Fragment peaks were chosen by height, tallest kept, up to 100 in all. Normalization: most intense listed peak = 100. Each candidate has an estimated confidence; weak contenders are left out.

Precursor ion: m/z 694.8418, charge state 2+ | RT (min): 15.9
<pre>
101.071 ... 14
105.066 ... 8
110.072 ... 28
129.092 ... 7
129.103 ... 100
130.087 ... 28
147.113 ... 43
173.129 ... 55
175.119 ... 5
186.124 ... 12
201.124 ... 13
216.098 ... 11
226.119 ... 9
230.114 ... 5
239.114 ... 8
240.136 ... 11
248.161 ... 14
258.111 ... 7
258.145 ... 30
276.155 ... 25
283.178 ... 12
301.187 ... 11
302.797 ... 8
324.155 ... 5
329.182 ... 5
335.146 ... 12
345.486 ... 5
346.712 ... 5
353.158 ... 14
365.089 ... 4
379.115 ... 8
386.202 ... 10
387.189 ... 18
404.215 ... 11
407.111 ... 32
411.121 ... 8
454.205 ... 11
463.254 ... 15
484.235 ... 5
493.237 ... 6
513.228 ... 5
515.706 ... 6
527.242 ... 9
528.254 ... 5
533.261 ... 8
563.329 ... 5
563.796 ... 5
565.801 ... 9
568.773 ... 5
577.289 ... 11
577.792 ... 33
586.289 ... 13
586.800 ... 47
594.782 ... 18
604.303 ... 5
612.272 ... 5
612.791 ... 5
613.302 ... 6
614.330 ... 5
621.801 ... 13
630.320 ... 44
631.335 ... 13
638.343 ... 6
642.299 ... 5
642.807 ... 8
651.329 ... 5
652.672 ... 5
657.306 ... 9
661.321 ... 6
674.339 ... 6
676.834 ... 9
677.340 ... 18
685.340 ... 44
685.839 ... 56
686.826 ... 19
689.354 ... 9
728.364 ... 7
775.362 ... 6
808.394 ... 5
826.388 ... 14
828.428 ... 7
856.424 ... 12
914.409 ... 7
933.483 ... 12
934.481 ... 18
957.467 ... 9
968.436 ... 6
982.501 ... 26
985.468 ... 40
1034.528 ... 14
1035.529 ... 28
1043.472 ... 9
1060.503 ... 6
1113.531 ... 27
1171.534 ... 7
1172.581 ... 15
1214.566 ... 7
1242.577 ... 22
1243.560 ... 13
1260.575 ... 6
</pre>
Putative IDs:
1. SLQERNQEQEK: 99%
Modified residues: none | Formula: C55H93N19O23 | Theoretical neutral mass: 1387.6692 Da | Matched intensity: 45% | Bonds covered: 9 of 10 | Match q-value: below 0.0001 | Protein: Eukaryotic translation initiation factor 3 subunit C (Eif3c, Q8R1B4)
Assignments: immonium Q at 101.071, y1-H2O at 129.103, y1-NH3 at 130.087, y1 at 147.113, a2 at 173.129, b2 at 201.124, y2-H2O at 258.145, y2 at 276.155, a3 at 301.187, b3 at 329.182, y3-H2O at 386.202, y3-NH3 at 387.189, y3 at 404.215, b8-H2O^2 at 484.235, b8^2 at 493.237, internal QERN at 528.254, y4 at 533.261, y9^2 at 594.782, b10-H2O^2 at 612.791, b5 at 614.330, b10^2 at 621.801, y10-NH3^2 at 642.807, y10^2 at 651.329, y5 at 661.321, p-H2O^2 at 685.839, b6 at 728.364, y6 at 775.362, b7 at 856.424, b8-NH3 at 968.436, b8 at 985.468, y8-NH3 at 1043.472, y8 at 1060.503, b9 at 1113.531, y9-NH3 at 1171.534, b10 at 1242.577

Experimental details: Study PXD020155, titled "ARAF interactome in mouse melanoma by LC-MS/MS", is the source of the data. Source organism: Mus musculus. The proteins were cleaved with trypsin. MS instrument: Q Exactive HF-X | fragmentation: HCD.